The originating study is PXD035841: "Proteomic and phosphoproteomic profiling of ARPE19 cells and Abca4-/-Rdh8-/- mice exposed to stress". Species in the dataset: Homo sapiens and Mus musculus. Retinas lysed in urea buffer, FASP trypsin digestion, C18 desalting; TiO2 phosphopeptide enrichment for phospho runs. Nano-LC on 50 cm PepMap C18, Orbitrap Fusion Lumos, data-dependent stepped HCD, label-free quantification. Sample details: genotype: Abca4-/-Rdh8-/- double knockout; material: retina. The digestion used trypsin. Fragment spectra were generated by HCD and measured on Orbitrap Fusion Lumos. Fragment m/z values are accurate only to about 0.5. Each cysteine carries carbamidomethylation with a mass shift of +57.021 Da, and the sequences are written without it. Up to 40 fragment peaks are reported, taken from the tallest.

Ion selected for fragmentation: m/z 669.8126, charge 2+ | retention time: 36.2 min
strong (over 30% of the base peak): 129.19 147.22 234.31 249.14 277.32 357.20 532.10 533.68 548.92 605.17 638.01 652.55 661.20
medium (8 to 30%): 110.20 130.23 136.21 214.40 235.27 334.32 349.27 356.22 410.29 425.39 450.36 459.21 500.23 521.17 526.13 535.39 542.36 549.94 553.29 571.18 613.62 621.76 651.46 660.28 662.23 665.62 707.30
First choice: IYAM[Oxidation]HWATDSK - near certain
Mods: oxidation on M4 | Monoisotopic mass: 1337.6074 Da | Precursor mass error: +2.4 ppm | Bonds covered: 8 of 10 | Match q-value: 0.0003
Interpreted peaks: {"110.20": "H immonium", "129.19": "y1-H2O", "136.21": "Y immonium", "147.22": "y1", "234.31": "y2", "249.14": "a2", "277.32": "b2", "349.27": "y3", "450.36": "y4", "521.17": "y5", "532.10": "y9++", "613.62": "y10++", "661.20": "prec-H2O++", "707.30": "y6"}